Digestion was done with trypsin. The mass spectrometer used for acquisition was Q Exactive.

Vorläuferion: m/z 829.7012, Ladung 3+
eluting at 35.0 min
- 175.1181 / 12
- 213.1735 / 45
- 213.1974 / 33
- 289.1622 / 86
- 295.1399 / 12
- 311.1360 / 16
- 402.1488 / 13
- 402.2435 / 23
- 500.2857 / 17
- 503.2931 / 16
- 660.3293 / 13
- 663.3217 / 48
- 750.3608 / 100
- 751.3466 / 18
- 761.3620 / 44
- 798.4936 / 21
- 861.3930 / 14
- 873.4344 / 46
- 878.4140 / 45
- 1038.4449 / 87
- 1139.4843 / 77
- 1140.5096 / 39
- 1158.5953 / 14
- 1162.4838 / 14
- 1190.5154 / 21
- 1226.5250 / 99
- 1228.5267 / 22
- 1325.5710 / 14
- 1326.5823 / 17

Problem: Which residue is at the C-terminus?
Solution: R (arginine).

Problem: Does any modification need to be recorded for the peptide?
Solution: Yes, record carbamidomethylation on C6, carbamidomethylation on C11, carbamidomethylation on C15 and carbamidomethylation on C18.

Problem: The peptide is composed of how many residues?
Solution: 23 residues.

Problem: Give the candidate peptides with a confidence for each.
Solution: GSNKLC(cam)TPSGC(cam)VSTC(cam)QSC(cam)TIGGR
How sure: 99%

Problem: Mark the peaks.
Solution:
  175.1181 y1
  289.1622 y3
  402.2435 y4
  503.2931 y5
  663.3217 y6
  750.3608 y7
  878.4140 y8
  1038.4449 y9
  1139.4843 y10
  1226.5250 y11
  1325.5710 y12
  500.2857 b5
  761.3620 b7
  1162.4838 b11
  861.3930 y8-NH3
  1326.5823 y12 13C